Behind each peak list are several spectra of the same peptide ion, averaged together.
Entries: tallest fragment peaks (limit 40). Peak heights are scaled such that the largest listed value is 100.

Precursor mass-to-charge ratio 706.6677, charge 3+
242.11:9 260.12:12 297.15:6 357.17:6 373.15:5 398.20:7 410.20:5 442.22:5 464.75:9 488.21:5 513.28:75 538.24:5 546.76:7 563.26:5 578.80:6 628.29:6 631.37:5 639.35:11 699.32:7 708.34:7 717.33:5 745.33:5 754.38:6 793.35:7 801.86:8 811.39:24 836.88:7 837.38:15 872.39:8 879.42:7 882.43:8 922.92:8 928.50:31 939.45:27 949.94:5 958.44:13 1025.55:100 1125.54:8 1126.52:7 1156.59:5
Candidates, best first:
#1 TTATAAEAFEWGAGDAGINHK | 99%
Molecular formula: C92H136N26O32; Monoisotopic mass: 2116.9814 Da; Bonds covered: 11 of 20; Residues the ladder does not order: A6-A8, F9-E10, A16-K21
Peaks accounted for: 357.17 b4-H2O, 373.15 internal EWG, 563.26 y11(2+), 628.29 b7-H2O, 639.35 y6, 699.32 b8-H2O, 717.33 b8, 754.38 y7, 811.39 y8, 836.88 y16(2+), 872.39 y17(2+), 882.43 y9, 922.92 y18(2+), 939.45 y10, 958.44 y19(2+), 1125.54 y11

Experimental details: Material from Zea mays was analysed. The method of fragmentation was CID.